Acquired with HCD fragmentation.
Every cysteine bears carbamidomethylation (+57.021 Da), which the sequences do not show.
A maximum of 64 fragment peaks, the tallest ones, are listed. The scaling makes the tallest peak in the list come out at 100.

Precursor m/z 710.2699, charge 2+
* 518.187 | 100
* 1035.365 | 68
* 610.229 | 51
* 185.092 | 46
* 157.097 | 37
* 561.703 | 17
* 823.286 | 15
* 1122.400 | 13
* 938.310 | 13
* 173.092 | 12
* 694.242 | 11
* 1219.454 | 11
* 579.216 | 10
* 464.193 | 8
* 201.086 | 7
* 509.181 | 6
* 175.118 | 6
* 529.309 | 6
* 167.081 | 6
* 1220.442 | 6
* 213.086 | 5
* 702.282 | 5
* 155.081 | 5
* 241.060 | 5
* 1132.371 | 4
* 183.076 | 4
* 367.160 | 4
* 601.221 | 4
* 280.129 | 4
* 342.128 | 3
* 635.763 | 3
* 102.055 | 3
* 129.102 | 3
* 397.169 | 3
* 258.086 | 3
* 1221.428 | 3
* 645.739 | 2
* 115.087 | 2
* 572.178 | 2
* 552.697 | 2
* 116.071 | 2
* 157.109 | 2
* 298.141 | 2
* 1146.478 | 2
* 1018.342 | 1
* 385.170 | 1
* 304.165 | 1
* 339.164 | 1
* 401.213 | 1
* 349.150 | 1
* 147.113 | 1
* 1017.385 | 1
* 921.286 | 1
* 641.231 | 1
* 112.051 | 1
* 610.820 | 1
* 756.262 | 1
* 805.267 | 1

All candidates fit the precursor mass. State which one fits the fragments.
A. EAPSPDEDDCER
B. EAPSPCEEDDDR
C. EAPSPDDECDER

Choose A, EAPSPDEDDCER.

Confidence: 0.99
Peak annotations:
a(1) 102.06
int(PS-CO) 157.10
y(1)-H2O 157.11
int(PS-H2O) 167.08
a(2) 173.09
y(1) 175.12
b(2)-H2O 183.08
int(PS) 185.09
b(2) 201.09
int(PD) 213.09
b(3)-H2O 280.13
b(3) 298.14
y(2) 304.17
int(PDE) 342.13
b(4)-H2O 367.16
b(4) 385.17
int(PSPD) 397.17
y(3) 464.19
y(8)-H2O 2+ 509.18
y(8) 2+ 518.19
y(9)-H2O 2+ 552.70
y(9) 2+ 561.70
int(PDEDD) 572.18
y(4) 579.22
y(10)-H2O 2+ 601.22
y(10) 2+ 610.23
y(11) 2+ 645.74
y(5) 694.24
y(6)-H2O 805.27
y(6) 823.29
y(7)-NH3 921.29
y(7) 938.31
y(8)-NH3 1018.34
y(8) 1035.37
y(9) 1122.40
y(10) 1219.45